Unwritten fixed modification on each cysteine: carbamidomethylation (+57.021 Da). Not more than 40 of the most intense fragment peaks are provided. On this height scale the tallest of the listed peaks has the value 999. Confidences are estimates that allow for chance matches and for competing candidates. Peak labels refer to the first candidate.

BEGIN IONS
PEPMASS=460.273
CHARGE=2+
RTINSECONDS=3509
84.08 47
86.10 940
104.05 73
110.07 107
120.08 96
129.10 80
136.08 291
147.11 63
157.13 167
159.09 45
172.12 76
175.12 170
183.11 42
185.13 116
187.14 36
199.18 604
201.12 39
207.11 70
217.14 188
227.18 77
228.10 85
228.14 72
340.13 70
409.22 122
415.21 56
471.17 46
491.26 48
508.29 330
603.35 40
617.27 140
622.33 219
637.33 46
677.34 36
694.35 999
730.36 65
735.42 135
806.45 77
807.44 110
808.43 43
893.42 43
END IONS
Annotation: 86.10 is Imm-L/I; 136.08 is Imm-Y; 157.13 is a_2; 175.12 is y_1; 185.13 is b_2; 228.14 is int. LN; 409.22 is y_3; 491.26 is y_4-17; 508.29 is y_4; 622.33 is y_5; 735.42 is y_6; 806.45 is y_7
Candidate: LALNVAYR
Probability: 99%
PTMs: none; Monoisotopic mass: 918.5287 Da; Share of listed intensity explained: 44%; Backbone bonds with an ion: 6 of 7; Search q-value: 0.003; Protein: Interleukin enhancer-binding factor 2 (ILF2, Q12905); Residues: 262-269; Taxon: Homo sapiens; Termini: one end was not made by the enzyme; Stretches of unproven order: A6-Y7

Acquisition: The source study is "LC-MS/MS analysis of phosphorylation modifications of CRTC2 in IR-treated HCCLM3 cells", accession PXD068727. Sample source (organism): Homo sapiens. Sample conditions: strain: HCCLM3; material: cells; treatment: ionizing irradiation; extract: CRTC2 pull-down, tryptic digest. The proteins underwent trypsin digestion. Instrument: Orbitrap Eclipse; fragmentation: HCD.